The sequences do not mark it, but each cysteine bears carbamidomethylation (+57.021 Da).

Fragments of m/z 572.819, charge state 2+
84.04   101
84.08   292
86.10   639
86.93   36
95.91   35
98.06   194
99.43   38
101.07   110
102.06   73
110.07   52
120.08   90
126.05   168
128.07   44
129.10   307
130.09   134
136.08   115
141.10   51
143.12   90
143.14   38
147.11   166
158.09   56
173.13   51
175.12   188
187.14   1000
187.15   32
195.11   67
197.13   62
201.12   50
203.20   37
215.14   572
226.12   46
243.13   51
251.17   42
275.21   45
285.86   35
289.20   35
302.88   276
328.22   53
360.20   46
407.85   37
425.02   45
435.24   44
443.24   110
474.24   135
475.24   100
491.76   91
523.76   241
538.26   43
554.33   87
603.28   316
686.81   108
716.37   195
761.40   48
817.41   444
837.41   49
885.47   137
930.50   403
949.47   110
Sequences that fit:
- TLLTIENANR (confidence 0.99)
Modified residues: none; Formula: C48H85N15O17; Calculated monoisotopic mass: 1143.6248 Da; Matched intensity: 52%; Protein: Titin (Ttn, A2ASS6); Location: 28029-28038; Neutral mass: 1143.623 Da
Fragment matches: a2 = 187.14, immonium L/I = 86.10, b2 = 215.14, y7 = 817.41, y8 = 930.50, y5 = 603.28, y6 = 716.37, y1 = 175.12, y4 = 474.24, immonium E-H2O = 84.04, immonium E = 102.06, b2-H2O = 197.13, y1-NH3 = 158.09, b3 = 328.22, internal IE = 243.13, y3 = 360.20

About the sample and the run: The analysed material came from Mus musculus. Peptides were generated by digestion with trypsin. The spectra come from Q Exactive, and fragmentation was by HCD.